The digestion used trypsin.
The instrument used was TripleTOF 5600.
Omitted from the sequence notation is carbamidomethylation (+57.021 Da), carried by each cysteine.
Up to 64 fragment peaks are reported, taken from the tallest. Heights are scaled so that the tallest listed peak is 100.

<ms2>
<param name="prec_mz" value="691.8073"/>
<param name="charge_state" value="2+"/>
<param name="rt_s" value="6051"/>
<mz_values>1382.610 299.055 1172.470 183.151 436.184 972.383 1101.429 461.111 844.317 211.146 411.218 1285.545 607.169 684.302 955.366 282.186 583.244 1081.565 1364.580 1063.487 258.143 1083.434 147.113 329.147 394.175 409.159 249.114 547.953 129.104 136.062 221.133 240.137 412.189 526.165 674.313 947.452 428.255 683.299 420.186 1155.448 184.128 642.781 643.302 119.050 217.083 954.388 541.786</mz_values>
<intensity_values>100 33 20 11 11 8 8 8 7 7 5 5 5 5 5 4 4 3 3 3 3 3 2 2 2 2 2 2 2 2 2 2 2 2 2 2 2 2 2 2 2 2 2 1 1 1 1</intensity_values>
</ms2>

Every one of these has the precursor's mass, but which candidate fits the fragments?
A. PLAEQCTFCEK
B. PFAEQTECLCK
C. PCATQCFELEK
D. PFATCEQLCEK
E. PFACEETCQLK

The answer is A, PLAEQCTFCEK.

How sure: 0.99
Peaks accounted for: 147.113 y1; 183.151 a2; 211.146 b2; 258.143 y2-H2O; 282.186 b3; 411.218 b4; 436.184 y3; 583.244 y4; 683.299 prec-NH3²⁺; 684.302 y5; 844.317 y6; 954.388 y7-H2O; 955.366 y7-NH3; 972.383 y7; 1083.434 y8-H2O; 1101.429 y8; 1155.448 y9-NH3; 1172.470 y9; 1285.545 y10; 1382.610 prec